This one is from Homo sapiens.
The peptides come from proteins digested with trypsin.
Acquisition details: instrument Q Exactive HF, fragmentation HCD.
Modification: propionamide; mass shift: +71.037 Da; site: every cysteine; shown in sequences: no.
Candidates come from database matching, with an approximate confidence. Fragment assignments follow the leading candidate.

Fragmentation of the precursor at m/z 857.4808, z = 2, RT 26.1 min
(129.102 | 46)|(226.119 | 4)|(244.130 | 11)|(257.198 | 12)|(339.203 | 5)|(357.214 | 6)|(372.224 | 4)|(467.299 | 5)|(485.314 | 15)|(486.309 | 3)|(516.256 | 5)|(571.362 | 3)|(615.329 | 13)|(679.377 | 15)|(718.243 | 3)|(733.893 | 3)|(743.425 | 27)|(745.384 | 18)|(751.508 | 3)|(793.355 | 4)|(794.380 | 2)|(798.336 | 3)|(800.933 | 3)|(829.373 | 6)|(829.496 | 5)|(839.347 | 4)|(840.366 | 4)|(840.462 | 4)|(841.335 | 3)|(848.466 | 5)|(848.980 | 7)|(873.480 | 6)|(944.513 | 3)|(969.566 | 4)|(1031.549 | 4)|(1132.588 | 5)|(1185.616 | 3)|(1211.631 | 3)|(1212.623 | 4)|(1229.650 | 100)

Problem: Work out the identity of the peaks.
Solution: 745.384 = y(7), 873.480 = y(8), 944.513 = y(9), 1031.549 = y(10), 1132.588 = y(11), 1229.650 = y(12), 615.329 = y(12)^2, 679.377 = y(13)^2, 743.425 = y(14)^2, 800.933 = y(15)^2, 357.214 = b(3), 485.314 = b(4), 969.566 = b(9), 1211.631 = y(12)-H2O, 1212.623 = y(12)-NH3, 339.203 = b(3)-H2O, 467.299 = b(4)-H2O, 848.466 = prec-H2O^2, 244.130 = internal DK, 257.198 = internal KK, 372.224 = internal DKK

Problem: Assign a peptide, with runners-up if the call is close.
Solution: IDKKPTSAKPSSTTPR
Certainty: 99%
Alternatives: none